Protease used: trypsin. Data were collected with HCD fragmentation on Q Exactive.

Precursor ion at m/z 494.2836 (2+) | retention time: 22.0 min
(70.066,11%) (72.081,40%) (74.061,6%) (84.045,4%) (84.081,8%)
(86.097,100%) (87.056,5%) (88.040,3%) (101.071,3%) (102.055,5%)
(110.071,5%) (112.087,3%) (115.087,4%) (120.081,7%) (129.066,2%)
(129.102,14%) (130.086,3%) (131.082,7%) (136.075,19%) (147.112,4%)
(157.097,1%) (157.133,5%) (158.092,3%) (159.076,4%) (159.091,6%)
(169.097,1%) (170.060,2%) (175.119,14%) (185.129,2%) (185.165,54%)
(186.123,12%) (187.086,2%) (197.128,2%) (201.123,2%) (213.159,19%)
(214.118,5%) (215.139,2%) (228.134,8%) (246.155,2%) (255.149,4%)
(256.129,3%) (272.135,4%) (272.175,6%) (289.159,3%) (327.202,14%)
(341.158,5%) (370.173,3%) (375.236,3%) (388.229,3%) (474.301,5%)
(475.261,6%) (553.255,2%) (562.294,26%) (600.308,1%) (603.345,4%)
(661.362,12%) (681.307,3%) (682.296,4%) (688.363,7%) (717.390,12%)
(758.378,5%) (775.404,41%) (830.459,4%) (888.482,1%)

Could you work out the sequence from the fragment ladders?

The precursor ion (m/z 494.2836, charge 2+) has a neutral mass of 986.553 Da.

We read the y series from the C-terminus, starting from water plus a proton (19.018):
y1 175.119: +156.101 = R
y ion 289.159: +114.040 = maybe N, or G + G
y ion 388.229: +99.070 = V
y ion 475.261: +87.032 = S
y ion 562.294: +87.033 = S
y ion 661.362: +99.068 = V
y ion 775.404: +114.042 = N
y ion 888.482: +113.078 = L/I
End of the y ladder to MH+: 99.08 = V

b-ion series, N-terminus onward, starting at 1.007 (a proton):
b2 213.159: +212.152 = a gap that fits L/I + V (order open)
b3 327.202: +114.043 = N

That gives VLNVSSV<114.040>R; these steps do not settle the rest. Mass does not tell L from I, so L stands for either.

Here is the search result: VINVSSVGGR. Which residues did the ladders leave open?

114.040 Da is GG, whose residues add up to 114.043.
Its calculated mass is 986.551 Da, and the precursor gives 986.553.

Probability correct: 99%
Assignments:
72.081 → imm(V)
86.097 → imm(L/I)
87.056 → imm(N)
112.087 → imm(R-NH3)
129.102 → internal-VG-CO
157.097 → internal-VG
158.092 → y1-NH3
175.119 → y1
185.165 → a2
186.123 → internal-NV-CO
213.159 → b2
214.118 → internal-NV
228.134 → internal-IN
272.135 → y3-NH3
289.159 → y3
327.202 → b3
388.229 → y4
475.261 → y5
562.294 → y6
661.362 → y7
758.378 → y8-NH3
775.404 → y8
888.482 → y9
Likely co-fragmented peptide: SAINEVVTR, 2+, precursor 494.78. Ions: b2 159.076, y3 375.236, y4 474.301, y5 603.345, y6 717.390